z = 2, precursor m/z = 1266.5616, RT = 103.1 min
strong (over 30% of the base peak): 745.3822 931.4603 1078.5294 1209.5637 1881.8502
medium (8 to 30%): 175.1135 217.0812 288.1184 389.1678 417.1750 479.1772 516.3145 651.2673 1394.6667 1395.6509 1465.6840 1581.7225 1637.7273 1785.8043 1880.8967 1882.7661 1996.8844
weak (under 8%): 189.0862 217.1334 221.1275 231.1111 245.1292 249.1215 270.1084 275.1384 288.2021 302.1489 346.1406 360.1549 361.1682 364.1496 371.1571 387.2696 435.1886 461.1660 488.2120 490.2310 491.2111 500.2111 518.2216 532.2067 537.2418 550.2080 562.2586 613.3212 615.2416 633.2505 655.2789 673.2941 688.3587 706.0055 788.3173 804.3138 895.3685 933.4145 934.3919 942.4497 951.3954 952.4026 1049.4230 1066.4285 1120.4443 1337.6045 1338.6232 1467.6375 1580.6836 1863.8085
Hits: {"TADTFDPFGDAGQMFWGGDEVLR": "firm"}
Precursor error: +0.9 ppm
Cleavages seen: 16 of 22
Source protein: GTPase-activating protein GYP7 (SMACR_02536, A0A8S8ZRJ4)
Position in protein: 226-248
Precursor neutral mass: 2531.109 Da
Fragment matches: DT-CO internal (189.0862), DT internal (217.0812), PF-CO internal (217.1334), TF-CO internal (221.1275), TF-H2O internal (231.1111), PF internal (245.1292), TF internal (249.1215), b3-H2O+ (270.1084), b3+ (288.1184), y2+ (288.2021), PFG internal (302.1489), DTF-H2O internal (346.1406), FDP internal (360.1549), a4+ (361.1682), DTF internal (364.1496), b4-H2O+ (371.1571), y3+ (387.2696), b4+ (389.1678), DPFG internal (417.1750), ADTF internal (435.1886), DTFD internal (479.1772), PFGDA internal (488.2120), y4+ (516.3145), b5-H2O+ (518.2216), y5-H2O+ (613.3212), b6-H2O+ (633.2505), b6+ (651.2673), y6+ (688.3587), y7+ (745.3822), b8+ (895.3685), y8+ (931.4603), b9-H2O+ (934.3919), b9+ (952.4026), b10-H2O+ (1049.4230), y9+ (1078.5294), b11-H2O+ (1120.4443), y10+ (1209.5637), y12+ (1394.6667), y13+ (1465.6840), y15+ (1637.7273), y17+ (1881.8502), y18+ (1996.8844)

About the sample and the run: The sample comes from Sordaria macrospora. Experimental condition: strain: R19027 (wild type); genotype: wild type; genome: PRJNA391581; material: mycelium; time: 7 days; medium: BMM liquid medium; method: trypsin digestion, pH 8. Protease: trypsin.